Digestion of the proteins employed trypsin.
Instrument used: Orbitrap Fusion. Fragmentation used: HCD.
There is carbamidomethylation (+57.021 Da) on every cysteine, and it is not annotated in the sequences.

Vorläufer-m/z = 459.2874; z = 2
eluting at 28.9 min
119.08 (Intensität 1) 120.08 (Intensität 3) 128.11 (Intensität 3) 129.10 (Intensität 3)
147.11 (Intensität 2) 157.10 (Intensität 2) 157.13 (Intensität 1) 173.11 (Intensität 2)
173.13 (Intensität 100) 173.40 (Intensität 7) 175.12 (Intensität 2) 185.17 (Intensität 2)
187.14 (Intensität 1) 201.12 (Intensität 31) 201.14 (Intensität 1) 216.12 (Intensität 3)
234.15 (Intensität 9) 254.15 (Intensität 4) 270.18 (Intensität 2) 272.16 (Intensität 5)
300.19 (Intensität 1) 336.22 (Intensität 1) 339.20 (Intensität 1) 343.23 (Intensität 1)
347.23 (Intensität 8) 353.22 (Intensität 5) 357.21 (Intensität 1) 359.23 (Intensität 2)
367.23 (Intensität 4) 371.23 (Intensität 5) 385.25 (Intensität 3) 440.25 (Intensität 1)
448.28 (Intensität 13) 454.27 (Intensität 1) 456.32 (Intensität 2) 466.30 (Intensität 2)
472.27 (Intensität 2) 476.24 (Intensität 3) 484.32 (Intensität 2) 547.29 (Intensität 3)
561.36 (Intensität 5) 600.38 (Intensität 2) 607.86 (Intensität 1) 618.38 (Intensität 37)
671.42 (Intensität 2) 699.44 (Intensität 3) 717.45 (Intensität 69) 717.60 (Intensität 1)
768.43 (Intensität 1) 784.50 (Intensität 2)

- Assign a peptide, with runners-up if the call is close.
  SIVGITLSK
Assignment confidence: 0.99
Alternative assignments: nothing close

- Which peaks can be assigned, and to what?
  147.11 is y1, 234.15 is y2, 347.23 is y3, 448.28 is y4, 561.36 is y5, 618.38 is y6, 717.45 is y7, 359.23 is y7++, 201.12 is b2, 300.19 is b3, 357.21 is b4, 129.10 is y1-H2O, 600.38 is y6-H2O, 699.44 is y7-H2O, 339.20 is b4-H2O, 173.13 is a2, 157.10 is internal-VG, 254.15 is internal-GIT-H2O, 270.18 is internal-IVG, 272.16 is internal-GIT, 371.23 is internal-VGIT, 385.25 is internal-GITL

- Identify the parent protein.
  ADP-ribose pyrophosphatase (nudF, A0A0D8FYW4), residues 165 to 173.

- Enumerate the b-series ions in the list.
  b2, b3 and b4.

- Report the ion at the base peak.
  Identity of m/z 173.13: a2 - the first 2 residues (SI), charge 1+, minus CO.

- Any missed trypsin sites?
  Missed cleavages: none.